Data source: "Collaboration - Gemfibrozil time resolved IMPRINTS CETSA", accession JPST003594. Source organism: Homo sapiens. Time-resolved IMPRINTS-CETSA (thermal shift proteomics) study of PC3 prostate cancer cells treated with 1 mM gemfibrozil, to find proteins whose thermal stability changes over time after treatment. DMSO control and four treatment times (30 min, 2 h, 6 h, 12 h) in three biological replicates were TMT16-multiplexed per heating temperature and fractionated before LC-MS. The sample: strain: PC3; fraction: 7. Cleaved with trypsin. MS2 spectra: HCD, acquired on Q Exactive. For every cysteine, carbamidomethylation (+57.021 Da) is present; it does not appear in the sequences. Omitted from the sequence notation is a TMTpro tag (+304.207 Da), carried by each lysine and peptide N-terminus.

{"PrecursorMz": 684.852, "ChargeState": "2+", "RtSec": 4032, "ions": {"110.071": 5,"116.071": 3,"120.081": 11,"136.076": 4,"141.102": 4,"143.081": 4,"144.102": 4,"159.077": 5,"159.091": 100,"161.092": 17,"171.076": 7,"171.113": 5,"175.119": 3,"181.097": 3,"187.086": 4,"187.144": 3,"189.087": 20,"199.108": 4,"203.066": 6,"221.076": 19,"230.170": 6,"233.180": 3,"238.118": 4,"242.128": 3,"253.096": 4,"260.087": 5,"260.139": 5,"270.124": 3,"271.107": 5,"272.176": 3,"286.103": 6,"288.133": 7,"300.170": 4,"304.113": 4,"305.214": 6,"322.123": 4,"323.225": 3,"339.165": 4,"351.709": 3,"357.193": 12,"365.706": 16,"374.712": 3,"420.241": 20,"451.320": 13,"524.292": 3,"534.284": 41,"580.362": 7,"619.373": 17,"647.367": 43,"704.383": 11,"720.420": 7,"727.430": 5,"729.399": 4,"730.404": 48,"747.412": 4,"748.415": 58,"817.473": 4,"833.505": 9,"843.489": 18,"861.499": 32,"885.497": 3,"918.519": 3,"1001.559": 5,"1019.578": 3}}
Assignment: DNLTLWTSD
Est. probability: 99%
Calculated mass: 1367.6894 Da
Matched intensity: 71%
Cleavages seen: 7 of 8
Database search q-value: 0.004
Neutral mass: 1367.689 Da
Residues whose order the peaks leave open: S8-D9
Matched peaks: imm(W) = 159.091, internal-TS-CO = 161.092, internal-TS-H2O = 171.076, internal-TS = 189.087, y2-H2O = 203.066, y2 = 221.076, internal-WT-CO = 260.139, internal-WT-H2O = 270.124, internal-LW-CO = 272.176, internal-WT = 288.133, internal-LW = 300.170, y3-H2O = 304.113, cleaved tag = 305.214, y3 = 322.123, b1 = 420.241, b2 = 534.284, a3 = 619.373, b3 = 647.367, a4 = 720.420, b4-H2O = 730.404, b4 = 748.415, a5 = 833.505, b5-H2O = 843.489, b5 = 861.499